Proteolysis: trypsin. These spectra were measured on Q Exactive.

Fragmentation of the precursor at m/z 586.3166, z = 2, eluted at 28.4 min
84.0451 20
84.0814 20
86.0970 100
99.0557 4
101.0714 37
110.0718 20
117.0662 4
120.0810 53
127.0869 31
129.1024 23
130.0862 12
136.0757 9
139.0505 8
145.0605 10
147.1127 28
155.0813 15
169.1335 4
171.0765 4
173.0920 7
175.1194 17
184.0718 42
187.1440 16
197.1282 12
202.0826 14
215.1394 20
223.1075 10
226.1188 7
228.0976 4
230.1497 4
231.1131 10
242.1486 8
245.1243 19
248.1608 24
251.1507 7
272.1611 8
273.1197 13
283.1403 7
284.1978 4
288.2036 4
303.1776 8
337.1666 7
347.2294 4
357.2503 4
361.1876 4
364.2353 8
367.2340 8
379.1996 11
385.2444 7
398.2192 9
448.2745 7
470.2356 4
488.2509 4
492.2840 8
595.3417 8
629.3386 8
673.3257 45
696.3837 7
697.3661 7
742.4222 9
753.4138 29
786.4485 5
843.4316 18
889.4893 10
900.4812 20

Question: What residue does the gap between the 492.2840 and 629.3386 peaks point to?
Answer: The distance between the peaks is 137.0546, which fits the residue mass of histidine (H), 137.0589.

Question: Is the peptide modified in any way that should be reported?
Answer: No, none.

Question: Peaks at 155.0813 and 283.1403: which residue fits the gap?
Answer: Between the peaks lies a gap of 128.0590, matching glutamine (Q), for which the residue mass is 128.0586.

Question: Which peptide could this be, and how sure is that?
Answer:
1) GPQFLHIMTK (confidence 99%)

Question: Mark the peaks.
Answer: 84.0451 -> imm. Q-NH3, 84.0814 -> imm. K-NH3, 86.0970 -> imm. L/I, 101.0714 -> imm. Q, 110.0718 -> imm. H, 120.0810 -> imm. F, 127.0869 -> a2, 129.1024 -> y1-H2O, 130.0862 -> y1-NH3, 147.1127 -> y1, 155.0813 -> b2, 230.1497 -> y2-H2O, 248.1608 -> y2, 283.1403 -> b3, 361.1876 -> y3-H2O, 364.2353 -> internal LHI, 379.1996 -> y3, 398.2192 -> internal FLH, 492.2840 -> y4, 629.3386 -> y5, 742.4222 -> y6, 889.4893 -> y7